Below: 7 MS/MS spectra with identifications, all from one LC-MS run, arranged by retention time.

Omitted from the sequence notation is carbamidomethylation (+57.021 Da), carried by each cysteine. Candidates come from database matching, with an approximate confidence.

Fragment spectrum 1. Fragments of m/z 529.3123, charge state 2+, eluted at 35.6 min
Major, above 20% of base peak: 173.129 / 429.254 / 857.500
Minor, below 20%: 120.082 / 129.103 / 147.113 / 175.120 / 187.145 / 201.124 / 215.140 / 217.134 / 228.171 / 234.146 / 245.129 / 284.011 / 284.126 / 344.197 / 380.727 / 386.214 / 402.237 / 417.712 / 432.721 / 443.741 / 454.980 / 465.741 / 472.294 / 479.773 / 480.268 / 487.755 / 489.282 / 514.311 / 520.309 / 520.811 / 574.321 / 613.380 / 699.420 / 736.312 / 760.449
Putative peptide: SIPFVKPNR
Confidence: 99%
Cleavages seen: 6 of 8
Observed mass: 1056.610 Da
Interpreted peaks: y1 (175.12), y3 (386.21), y4 (514.31), y5 (613.38), y6 (760.45), y6^2 (380.73), y7 (857.50), y7^2 (429.25), b2 (201.12), a2 (173.13), prec-H2O^2 (520.31), int. PF-CO (217.13), int. VK (228.17), int. PF (245.13), int. PFV (344.20), int. PFVK (472.29), imm. F (120.08)

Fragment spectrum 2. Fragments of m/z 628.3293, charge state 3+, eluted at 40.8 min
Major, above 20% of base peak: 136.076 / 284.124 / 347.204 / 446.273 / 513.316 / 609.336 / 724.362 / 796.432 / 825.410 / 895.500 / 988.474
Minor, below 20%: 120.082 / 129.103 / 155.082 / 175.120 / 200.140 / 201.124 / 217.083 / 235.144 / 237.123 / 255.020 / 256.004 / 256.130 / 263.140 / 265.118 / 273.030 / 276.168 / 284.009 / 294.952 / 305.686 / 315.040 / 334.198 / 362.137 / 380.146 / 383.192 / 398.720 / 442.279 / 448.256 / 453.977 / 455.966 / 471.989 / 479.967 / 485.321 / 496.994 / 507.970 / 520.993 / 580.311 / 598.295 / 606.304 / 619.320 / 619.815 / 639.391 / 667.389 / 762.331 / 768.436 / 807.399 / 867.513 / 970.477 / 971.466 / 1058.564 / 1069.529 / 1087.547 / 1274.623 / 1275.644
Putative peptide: RTLAAPGEVYTDYVATR
Confidence: 99%
Cleavages seen: 13 of 16
Observed mass: 1881.966 Da
Interpreted peaks: y1 (175.12), y2 (276.17), y3 (347.20), y4 (446.27), y5 (609.34), y6 (724.36), y7 (825.41), y8 (988.47), y9 (1087.55), b4 (442.28), b5 (513.32), b6^2 (305.69), b7 (667.39), b7^2 (334.20), b8 (796.43), b8^2 (398.72), b9 (895.50), b9^2 (448.26), b10 (1058.56), b11^2 (580.31), y7-H2O (807.40), y9-H2O (1069.53), a5 (485.32), a7 (639.39), a8 (768.44), int. PG (155.08), int. TD (217.08), int. VY-CO (235.14), int. YT-CO (237.12), int. VY (263.14), int. YT (265.12), int. PGE (284.12), int. YTD-H2O (362.14), int. YTD (380.15), int. PGEV (383.19), imm. Y (136.08)

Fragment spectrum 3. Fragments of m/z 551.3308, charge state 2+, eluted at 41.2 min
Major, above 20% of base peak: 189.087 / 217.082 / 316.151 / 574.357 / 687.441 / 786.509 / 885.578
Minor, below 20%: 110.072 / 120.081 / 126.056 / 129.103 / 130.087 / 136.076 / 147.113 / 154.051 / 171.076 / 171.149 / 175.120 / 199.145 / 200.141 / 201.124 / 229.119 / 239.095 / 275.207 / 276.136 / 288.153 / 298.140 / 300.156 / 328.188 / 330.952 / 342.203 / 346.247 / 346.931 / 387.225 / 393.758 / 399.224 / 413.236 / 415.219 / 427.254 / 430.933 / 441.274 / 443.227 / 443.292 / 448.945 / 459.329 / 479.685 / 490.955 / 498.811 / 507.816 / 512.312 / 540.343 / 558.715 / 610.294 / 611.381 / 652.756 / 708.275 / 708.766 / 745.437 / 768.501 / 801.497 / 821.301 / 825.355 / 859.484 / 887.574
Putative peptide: SEVVIDLAKK
Confidence: 99%
Cleavages seen: 9 of 9
Observed mass: 1100.647 Da
Interpreted peaks: y1 (147.11), y2 (275.21), y3 (346.25), y4 (459.33), y5 (574.36), y6 (687.44), y7 (786.51), y7^2 (393.76), y8 (885.58), y8^2 (443.29), y9^2 (507.82), b2 (217.08), b3 (316.15), b4 (415.22), y1-H2O (129.10), y1-NH3 (130.09), y7-H2O (768.50), y9-H2O^2 (498.81), b3-H2O (298.14), a2 (189.09), a3 (288.15), a4 (387.23), int. VV-CO (171.15), int. VV (199.15), int. AK (200.14), int. EV-CO (201.12), int. EV (229.12), int. DLA (300.16), int. EVV (328.19), int. IDL (342.20), int. VVID (427.25), int. EVVI (441.27)

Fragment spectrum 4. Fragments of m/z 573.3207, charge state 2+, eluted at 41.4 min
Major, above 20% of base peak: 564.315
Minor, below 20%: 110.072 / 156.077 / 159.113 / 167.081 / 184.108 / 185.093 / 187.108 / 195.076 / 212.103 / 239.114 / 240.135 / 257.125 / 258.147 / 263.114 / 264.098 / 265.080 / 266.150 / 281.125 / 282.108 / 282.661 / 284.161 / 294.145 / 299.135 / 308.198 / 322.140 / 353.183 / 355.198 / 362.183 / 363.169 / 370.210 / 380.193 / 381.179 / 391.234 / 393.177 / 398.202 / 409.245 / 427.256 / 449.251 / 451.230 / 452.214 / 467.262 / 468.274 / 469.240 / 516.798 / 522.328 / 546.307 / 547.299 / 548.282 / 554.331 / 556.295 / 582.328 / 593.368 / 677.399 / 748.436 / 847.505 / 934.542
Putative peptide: NPSVAIPPLTH
Confidence: 99%
Cleavages seen: 9 of 10
Observed mass: 1144.627 Da
Interpreted peaks: y1 (156.08), y2 (257.13), y3 (370.21), y4 (467.26), y5 (564.32), y5^2 (282.66), y6 (677.40), y7 (748.44), y8 (847.51), y9 (934.54), b2 (212.10), b3 (299.14), b4 (398.20), b5 (469.24), b6 (582.33), y2-H2O (239.11), y4-H2O (449.25), y5-H2O (546.31), b2-NH3 (195.08), b3-H2O (281.13), b3-NH3 (282.11), b4-H2O (380.19), b4-NH3 (381.18), b5-H2O (451.23), b5-NH3 (452.21), a2 (184.11), a6 (554.33), int. SV-CO (159.11), int. PS-H2O (167.08), int. PS (185.09), int. SV (187.11), int. SVA-H2O (240.14), int. SVA (258.15), int. PSV-H2O (266.15), int. PSV (284.16), int. IPP (308.20), int. PSVA (355.20), int. PPLT (409.25), imm. H (110.07)

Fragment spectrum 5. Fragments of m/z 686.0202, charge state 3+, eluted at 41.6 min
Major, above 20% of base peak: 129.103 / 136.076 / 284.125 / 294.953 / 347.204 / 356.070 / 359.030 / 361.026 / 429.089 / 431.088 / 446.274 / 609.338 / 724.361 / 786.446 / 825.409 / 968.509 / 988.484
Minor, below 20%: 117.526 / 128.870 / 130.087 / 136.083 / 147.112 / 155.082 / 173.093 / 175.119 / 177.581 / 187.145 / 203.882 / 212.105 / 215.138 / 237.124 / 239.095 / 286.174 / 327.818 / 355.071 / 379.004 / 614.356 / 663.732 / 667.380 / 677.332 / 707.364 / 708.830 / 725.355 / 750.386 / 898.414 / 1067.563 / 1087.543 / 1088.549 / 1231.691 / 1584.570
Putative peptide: (+42.01)-FAQILIPGDAYTDYVATR
Confidence: 90%
Cleavages seen: 7 of 17
Observed mass: 2055.039 Da
Interpreted peaks: y1 (175.12), y3 (347.20), y4 (446.27), y5 (609.34), y6 (724.36), y7 (825.41), y8 (988.48), imm. Y (136.08)

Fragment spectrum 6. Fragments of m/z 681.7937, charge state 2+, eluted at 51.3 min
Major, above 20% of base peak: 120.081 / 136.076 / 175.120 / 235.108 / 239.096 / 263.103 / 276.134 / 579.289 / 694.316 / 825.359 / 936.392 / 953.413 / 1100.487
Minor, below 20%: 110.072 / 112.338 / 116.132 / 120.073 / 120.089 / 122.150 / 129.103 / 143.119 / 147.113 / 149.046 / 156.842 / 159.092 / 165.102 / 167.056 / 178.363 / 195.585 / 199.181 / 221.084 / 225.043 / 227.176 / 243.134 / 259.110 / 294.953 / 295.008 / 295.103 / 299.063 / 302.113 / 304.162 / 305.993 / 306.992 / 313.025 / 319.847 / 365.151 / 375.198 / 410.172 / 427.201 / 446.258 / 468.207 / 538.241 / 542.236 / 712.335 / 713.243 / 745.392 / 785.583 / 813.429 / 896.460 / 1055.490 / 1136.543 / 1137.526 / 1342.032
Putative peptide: DFFQMDGFAER
Confidence: 99%
Cleavages seen: 8 of 10
Observed mass: 1361.573 Da
Interpreted peaks: y1 (175.12), y2 (304.16), y3 (375.20), y5 (579.29), y6 (694.32), y7 (825.36), y8 (953.41), y9 (1100.49), b2 (263.10), b3 (410.17), y8-NH3 (936.39), y8-H2O^2 (468.21), y9-NH3^2 (542.24), a2 (235.11), int. FQ (276.13), imm. F (120.08)

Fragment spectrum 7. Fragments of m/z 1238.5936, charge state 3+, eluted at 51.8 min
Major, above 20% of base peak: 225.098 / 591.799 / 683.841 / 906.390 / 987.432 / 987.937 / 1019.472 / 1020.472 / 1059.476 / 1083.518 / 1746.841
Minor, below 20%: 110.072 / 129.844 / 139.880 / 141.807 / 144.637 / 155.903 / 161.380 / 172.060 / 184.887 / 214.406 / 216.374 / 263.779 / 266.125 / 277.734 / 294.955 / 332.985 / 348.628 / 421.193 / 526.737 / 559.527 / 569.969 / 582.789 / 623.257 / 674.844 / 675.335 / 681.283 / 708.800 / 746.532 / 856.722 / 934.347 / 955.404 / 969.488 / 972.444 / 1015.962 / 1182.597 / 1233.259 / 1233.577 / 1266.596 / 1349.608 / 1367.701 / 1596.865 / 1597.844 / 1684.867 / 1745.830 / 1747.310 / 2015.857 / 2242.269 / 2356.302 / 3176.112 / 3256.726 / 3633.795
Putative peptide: HSPSGIYNINVTTLVSGPPLSDDSGADLPQMEHQH
Confidence: 90%
Cleavages seen: 12 of 34
Observed mass: 3712.759 Da
Interpreted peaks: y3 (421.19), y5 (681.28), y7 (906.39), y8 (1019.47), y12 (1349.61), y18^2 (987.43), y19^2 (1015.96), y20^2 (1059.48), y24^2 (1266.60), b2 (225.10), b9 (969.49), b10 (1083.52), b11 (1182.60), b11^2 (591.80), b15 (1596.87), y2-H2O (266.13), b11-H2O^2 (582.79), b13-H2O^2 (683.84), imm. H (110.07), y18^2 iso1 (987.94), y8 iso1 (1020.47)

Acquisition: organism=Homo sapiens. The fragments were produced by HCD.